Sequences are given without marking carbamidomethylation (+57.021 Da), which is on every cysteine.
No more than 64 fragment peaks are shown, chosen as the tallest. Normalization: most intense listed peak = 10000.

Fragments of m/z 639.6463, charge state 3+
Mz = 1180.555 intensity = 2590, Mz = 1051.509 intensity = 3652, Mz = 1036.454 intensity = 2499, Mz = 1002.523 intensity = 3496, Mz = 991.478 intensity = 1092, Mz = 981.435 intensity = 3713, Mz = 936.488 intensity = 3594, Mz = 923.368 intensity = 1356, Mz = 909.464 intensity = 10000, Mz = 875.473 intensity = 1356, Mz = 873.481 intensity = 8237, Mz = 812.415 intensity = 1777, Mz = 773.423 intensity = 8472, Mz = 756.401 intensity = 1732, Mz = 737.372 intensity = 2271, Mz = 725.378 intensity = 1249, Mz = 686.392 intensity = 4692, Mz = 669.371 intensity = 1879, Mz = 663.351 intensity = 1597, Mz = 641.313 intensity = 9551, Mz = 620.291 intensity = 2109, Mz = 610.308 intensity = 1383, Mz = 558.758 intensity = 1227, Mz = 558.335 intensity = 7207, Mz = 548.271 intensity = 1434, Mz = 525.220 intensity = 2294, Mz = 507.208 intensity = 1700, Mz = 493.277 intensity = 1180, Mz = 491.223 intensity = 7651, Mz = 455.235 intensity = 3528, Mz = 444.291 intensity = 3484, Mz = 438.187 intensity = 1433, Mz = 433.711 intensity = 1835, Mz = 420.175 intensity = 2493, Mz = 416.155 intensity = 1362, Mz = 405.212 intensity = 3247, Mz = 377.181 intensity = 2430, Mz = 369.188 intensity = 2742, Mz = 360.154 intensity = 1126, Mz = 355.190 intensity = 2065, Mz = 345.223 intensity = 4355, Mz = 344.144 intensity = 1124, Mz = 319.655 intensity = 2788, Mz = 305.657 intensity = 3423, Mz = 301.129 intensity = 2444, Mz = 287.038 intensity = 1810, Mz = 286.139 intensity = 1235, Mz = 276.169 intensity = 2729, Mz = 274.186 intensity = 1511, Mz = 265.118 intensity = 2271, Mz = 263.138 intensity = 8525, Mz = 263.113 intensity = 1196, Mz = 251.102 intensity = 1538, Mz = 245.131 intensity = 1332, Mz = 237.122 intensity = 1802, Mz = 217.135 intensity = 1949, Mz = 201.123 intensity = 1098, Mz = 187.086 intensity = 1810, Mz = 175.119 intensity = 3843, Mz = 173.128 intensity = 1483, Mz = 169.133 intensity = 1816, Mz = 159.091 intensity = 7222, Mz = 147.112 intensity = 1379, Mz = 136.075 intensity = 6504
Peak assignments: 136.08 = immonium Y | 173.13 = internal-SL-CO | 175.12 = y1 | 201.12 = internal-SL | 251.10 = internal-YS | 263.11 = b4 2+ | 274.19 = y2 | 301.13 = b2 | 319.66 = b5 2+ | 344.14 = internal-VED | 345.22 = y3 | 369.19 = b6 2+ | 420.18 = b3-H2O | 433.71 = b7 2+ | 438.19 = b3 | 444.29 = y4 | 491.22 = b8 2+ | 507.21 = b4-H2O | 525.22 = b4 | 558.34 = y5 | 620.29 = b5-H2O | 669.37 = y6-NH3 | 686.39 = y6 | 737.37 = b6 | 756.40 = y7-NH3 | 773.42 = y7 | 936.49 = y8 | 981.44 = b8 | 1051.51 = y9 | 1180.56 = y10
Putative IDs:
  HYHSLVEDYSQNVAVR: 99%
Formula: C84H125N25O27 | Error: -0.3 ppm | Matched intensity: 49% | Protein match: DNA mismatch repair protein Msh6 (MSH6, P52701) | Order not fixed by the main ion series: H1-Y2

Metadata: The sample material stems from Homo sapiens. The sample: strain: K562; treatment: none (nuclear proteome); extract: nuclear extract, FASP digest; method: label-free, SAX fractionation; fraction: SAX pH 8. Fragmentation was done with HCD.